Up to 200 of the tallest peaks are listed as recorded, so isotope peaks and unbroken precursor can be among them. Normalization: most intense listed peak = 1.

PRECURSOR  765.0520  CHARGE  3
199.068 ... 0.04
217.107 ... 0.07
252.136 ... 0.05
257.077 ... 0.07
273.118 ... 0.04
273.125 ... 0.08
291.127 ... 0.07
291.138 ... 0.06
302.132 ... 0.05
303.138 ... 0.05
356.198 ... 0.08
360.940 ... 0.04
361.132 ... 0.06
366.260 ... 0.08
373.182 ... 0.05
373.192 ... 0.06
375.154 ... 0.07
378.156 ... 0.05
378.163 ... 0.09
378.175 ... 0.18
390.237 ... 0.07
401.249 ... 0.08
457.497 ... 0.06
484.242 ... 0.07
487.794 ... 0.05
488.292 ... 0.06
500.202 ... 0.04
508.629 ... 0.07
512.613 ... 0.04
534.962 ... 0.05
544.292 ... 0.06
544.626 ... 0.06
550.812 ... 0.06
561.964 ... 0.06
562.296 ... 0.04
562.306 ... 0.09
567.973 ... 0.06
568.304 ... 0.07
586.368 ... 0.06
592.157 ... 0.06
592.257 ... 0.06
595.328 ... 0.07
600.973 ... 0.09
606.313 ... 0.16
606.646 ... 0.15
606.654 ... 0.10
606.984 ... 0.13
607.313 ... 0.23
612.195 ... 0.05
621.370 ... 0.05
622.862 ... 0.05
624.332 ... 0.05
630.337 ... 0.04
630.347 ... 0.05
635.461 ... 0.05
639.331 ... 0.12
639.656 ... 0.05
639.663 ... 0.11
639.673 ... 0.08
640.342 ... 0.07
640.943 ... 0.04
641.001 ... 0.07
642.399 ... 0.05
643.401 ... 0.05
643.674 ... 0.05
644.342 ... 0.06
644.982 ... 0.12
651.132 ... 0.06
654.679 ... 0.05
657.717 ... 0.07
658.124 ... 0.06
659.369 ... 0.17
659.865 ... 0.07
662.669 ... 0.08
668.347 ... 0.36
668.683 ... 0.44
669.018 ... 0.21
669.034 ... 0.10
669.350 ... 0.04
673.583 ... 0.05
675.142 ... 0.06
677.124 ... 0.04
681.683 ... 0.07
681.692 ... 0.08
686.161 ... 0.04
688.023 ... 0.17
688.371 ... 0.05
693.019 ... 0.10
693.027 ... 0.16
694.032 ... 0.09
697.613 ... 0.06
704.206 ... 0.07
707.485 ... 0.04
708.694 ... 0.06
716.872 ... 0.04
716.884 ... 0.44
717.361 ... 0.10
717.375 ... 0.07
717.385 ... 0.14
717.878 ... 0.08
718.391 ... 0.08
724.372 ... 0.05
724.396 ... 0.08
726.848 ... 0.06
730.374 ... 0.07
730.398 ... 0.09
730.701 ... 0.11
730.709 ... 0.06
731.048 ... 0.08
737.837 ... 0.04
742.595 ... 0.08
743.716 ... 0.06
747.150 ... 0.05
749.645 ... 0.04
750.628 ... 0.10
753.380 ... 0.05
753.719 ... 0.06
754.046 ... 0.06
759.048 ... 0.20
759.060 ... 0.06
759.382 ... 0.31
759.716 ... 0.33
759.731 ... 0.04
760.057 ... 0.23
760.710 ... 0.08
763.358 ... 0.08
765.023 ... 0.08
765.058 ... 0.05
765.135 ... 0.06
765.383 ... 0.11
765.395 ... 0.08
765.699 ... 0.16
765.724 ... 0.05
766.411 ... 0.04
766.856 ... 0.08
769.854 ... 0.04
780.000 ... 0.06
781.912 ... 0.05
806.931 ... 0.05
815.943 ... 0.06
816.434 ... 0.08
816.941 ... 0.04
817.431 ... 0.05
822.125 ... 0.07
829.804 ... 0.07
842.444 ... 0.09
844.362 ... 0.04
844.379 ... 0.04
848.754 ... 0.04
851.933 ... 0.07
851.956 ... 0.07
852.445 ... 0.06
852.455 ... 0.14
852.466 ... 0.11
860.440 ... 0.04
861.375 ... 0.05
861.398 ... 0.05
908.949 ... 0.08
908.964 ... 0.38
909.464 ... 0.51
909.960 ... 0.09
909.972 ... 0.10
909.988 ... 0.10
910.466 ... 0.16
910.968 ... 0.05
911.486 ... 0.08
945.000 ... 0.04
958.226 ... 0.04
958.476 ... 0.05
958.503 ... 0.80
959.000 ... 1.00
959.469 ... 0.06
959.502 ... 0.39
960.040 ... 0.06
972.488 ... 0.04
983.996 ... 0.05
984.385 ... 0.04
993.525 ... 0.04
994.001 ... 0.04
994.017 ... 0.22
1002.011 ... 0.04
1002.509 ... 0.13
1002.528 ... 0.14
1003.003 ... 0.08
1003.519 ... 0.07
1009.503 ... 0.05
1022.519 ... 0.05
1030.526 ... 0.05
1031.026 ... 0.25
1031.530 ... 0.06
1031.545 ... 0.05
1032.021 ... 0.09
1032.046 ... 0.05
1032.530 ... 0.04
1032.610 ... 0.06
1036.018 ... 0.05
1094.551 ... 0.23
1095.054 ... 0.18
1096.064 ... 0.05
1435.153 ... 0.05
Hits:
- LYIKRAQTGSAGADPTADVSGQS - 0.90
Mods: none
Chemical formula: C96H157N29O36
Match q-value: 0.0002
Source protein: CLIP-associating protein 2 (Clasp2, Q8BRT1)
Position in protein: 1264-1286
Precursor neutral mass: 2292.134 Da
Order not fixed by the main ion series: L1-I3, K4-T8, G9-A11, G12-A13, P15-T16
Peak labels: y3 +GQS at 291.13, y4 +S at 378.16, y6 +DV at 592.26, y9 +PTA at 861.40, b3 +LYI at 390.24, b8²⁺ at 487.79, b11²⁺ +GSA at 595.33, b13²⁺ +GA at 659.37, b14²⁺ +D at 716.88, b16²⁺ +PT at 815.94, b18²⁺ +AD at 908.96, b19²⁺ +V at 958.50, b20²⁺ +S at 1002.01, b21²⁺ +G at 1030.53, b22²⁺ +Q at 1094.55, y3-H2O at 273.12, y4-NH3 at 361.13, y9-NH3 at 844.36, b10-H2O²⁺ at 550.81, b16-H2O²⁺ at 806.93, b17-H2O²⁺ at 842.44, p-H2O³⁺ at 759.05, p-NH3³⁺ at 759.38, p³⁺ at 765.06, PTADV internal at 484.24, b13²⁺ 13C at 659.87, b14²⁺ 13C at 717.39, p-NH3³⁺ 13C at 759.72, p-NH3³⁺ 13C2 at 760.06, p³⁺ 13C at 765.40, p³⁺ 13C2 at 765.72, b18²⁺ 13C at 909.46, b18²⁺ 13C2 at 909.96, b18²⁺ 13C2 at 909.97, b18²⁺ 13C3 at 910.47, b19²⁺ 13C at 959.00, b19²⁺ 13C2 at 959.50, b22²⁺ 13C at 1095.05

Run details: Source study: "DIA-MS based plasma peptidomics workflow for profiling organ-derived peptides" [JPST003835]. Biological source: Mus musculus. These peptides were analyzed without prior protease digestion. Acquired on timsTOF HT.